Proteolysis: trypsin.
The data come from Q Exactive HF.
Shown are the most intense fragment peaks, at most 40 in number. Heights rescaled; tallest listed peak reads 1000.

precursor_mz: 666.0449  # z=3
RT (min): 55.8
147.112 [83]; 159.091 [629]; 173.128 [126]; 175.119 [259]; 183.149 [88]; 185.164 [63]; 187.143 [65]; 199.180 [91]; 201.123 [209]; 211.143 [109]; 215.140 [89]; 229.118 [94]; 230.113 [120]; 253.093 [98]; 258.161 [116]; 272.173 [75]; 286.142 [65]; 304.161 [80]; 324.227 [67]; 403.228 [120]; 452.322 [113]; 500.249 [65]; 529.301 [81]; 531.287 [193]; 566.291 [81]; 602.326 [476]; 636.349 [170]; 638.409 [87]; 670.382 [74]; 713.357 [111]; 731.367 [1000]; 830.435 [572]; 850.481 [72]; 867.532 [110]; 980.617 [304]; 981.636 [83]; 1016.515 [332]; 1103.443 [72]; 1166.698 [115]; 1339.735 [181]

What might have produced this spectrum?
{"LSTQVKPLLWVEAQVER": 0.95}

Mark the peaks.
159.091 [immonium W], 173.128 [a2], 175.119 [y1], 183.149 [PL-CO internal], 201.123 [b2], 211.143 [PL internal], 229.118 [VE internal], 230.113 [TQ internal], 304.161 [y2], 324.227 [PLL internal], 403.228 [y3], 452.322 [KPLL internal], 500.249 [y8-NH3 2+], 529.301 [b5], 531.287 [y4], 602.326 [y5], 713.357 [y6-H2O], 731.367 [y6], 830.435 [y7], 867.532 [b8], 980.617 [b9], 1016.515 [y8], 1166.698 [b10], 1339.735 [y11]

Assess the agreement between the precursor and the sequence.
The mass error is -1.2 ppm, as the calculated m/z is 666.0457.

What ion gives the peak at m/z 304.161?
The signal at m/z 304.161 corresponds to y2, namely the last 2 residues (ER), charge 1+.